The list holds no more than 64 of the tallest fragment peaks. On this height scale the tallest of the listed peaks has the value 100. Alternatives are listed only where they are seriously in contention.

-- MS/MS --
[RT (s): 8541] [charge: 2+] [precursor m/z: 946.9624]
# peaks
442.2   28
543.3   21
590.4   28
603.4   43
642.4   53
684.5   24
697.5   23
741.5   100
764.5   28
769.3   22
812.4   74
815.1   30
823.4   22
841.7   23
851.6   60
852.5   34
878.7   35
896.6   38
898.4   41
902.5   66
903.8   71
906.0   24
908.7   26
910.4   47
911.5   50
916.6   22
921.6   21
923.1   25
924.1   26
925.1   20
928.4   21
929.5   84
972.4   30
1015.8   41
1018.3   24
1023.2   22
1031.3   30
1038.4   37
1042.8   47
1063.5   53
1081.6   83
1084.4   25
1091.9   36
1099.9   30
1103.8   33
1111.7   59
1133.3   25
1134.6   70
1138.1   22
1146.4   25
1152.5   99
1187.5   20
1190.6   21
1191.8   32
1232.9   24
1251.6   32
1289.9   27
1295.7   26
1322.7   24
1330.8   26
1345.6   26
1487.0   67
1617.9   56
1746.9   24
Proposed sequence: [+57.0215]-ASLIEAVAETSDELMEK [moderate]
Observed mass: 1891.910 Da
Peak annotations: 442.2 [b4], 543.3 [a5], 642.4 [b6], 741.5 [b7], 764.5 [y6], 812.4 [b8], 851.6 [y7], 852.5 [y7 13C], 1042.8 [b10], 1081.6 [y9], 1111.7 [b11-H2O], 1152.5 [y10], 1251.6 [y11], 1322.7 [y12], 1487.0 [b14], 1617.9 [b15], 1746.9 [b16]

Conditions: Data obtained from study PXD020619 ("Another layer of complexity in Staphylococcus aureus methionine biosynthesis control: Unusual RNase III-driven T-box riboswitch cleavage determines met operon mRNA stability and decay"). Origin (species): Staphylococcus aureus subsp. aureus str. Newman. Digestion was done with trypsin. MS2 fragmentation method: CID. Expect fragment mass errors of up to 0.5 m/z.